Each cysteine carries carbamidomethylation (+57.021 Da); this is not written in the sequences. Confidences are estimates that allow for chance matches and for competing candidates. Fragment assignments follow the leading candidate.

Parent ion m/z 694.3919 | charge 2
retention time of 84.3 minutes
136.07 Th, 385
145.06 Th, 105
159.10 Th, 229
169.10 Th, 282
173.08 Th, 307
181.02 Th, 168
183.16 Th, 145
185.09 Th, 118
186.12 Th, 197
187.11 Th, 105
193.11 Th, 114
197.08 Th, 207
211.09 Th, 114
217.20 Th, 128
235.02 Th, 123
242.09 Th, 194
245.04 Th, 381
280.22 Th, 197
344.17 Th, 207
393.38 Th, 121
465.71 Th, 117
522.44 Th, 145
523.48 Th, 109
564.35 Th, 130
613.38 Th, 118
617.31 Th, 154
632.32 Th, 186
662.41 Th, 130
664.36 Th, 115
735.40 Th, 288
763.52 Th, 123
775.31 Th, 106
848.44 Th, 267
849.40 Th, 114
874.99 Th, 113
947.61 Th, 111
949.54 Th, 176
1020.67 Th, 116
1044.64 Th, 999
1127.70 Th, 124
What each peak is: 1044.64 (y10); 735.40 (y7); 169.10 (a2); 848.44 (y8); 197.08 (b2); 344.17 (b3); 664.36 (y6); 849.40 (y8 isotope); 947.61 (y9)
Peptide call: VPM(ox)PVIAASLFAR
Estimated confidence: high, 99%
Close rivals: nothing close
Mods: oxidation on M3; Theoretical neutral mass: 1386.7693 Da; Precursor mass error: -0.1 ppm; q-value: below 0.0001; Species: Mycolicibacterium smegmatis; Measured neutral mass: 1386.769 Da; Residues whose order the peaks leave open: V1-P2, A8-R13

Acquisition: This sample is of Mycolicibacterium smegmatis origin. Digested with trypsin. MS used: Orbitrap Fusion. The fragment scans are low resolution (about ±0.5 m/z).